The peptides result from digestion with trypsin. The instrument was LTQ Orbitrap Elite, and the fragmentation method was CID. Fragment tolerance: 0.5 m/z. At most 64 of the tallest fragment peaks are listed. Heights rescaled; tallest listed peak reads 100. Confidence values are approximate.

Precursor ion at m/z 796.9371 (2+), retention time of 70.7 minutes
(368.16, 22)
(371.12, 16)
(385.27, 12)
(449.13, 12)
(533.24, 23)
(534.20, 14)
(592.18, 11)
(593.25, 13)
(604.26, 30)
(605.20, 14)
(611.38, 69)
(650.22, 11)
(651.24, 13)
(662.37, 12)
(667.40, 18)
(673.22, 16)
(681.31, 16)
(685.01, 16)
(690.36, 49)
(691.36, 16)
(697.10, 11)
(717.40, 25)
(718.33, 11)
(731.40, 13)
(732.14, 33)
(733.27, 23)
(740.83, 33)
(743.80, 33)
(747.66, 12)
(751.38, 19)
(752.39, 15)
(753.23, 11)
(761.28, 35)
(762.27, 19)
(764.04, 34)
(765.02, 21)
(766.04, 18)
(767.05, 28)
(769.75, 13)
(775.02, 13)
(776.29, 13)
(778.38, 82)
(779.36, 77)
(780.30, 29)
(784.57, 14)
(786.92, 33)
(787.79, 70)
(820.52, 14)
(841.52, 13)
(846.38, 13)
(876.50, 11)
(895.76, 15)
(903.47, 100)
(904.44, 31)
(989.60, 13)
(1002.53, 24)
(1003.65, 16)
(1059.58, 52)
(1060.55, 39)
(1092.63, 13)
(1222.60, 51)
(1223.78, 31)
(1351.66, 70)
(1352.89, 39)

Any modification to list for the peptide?
Negative.

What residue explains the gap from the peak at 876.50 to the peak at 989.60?
Here the gap is 113.10, a match for leucine or isoleucine (L/I) with its residue mass of 113.08.

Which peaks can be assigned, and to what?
[(533.24, "y5"), (604.26, "y6"), (717.40, "y7"), (846.38, "y8"), (903.47, "y9"), (1002.53, "y10"), (1059.58, "y11"), (1222.60, "y12"), (1351.66, "y13"), (740.83, "y14 2+"), (371.12, "b3"), (690.36, "b6"), (876.50, "b8"), (989.60, "b9"), (681.31, "b13 2+"), (662.37, "a6"), (787.79, "precursor-H2O 2+"), (605.20, "y6 iso1"), (691.36, "b6 iso1"), (718.33, "y7 iso1"), (904.44, "y9 iso1"), (1003.65, "y10 iso1"), (1223.78, "y12 iso1")]

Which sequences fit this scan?
IKEYGVGEIATLSGR [99%]

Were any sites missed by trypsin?
Number missed: 1, directly after K2.